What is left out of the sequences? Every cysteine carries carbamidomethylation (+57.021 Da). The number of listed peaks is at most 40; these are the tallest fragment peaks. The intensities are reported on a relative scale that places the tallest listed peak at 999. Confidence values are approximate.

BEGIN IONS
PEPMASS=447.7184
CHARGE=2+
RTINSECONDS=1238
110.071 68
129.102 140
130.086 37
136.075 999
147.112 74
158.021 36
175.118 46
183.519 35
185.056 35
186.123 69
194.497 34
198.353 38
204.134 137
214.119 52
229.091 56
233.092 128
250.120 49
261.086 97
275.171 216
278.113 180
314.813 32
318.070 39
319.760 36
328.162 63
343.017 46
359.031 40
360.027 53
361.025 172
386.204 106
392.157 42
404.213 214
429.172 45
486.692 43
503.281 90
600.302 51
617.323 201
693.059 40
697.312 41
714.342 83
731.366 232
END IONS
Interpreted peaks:
136.075: immonium Y
731.366: y7
275.171: y3
404.213: y4
617.323: y6
278.113: b2
129.102: y1-H2O
204.134: y2
386.204: y4-H2O
261.086: b2-NH3
503.281: y5
714.342: y7-NH3
147.112: y1
186.123: y2-H2O
328.162: NNV internal
229.091: NN internal
214.119: NV internal
600.302: y6-NH3
250.120: a2
392.157: b3
130.086: y1-NH3
Sequences that fit:
  YNNVEAGK, probability 0.99
Modified residues: none; Calculated mass: 893.4243 Da; Precursor mass error: -2.3 ppm; Intensity explained: 76%; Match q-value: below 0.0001; Species: Homo sapiens

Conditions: Sample organism: Homo sapiens. Sample details: material: retinal pigment epithelium, organelle-enriched fraction; clinical group: early AMD (Minnesota Grading System stage 2). Protein cleavage by trypsin. Spectrometer: Orbitrap Fusion Lumos.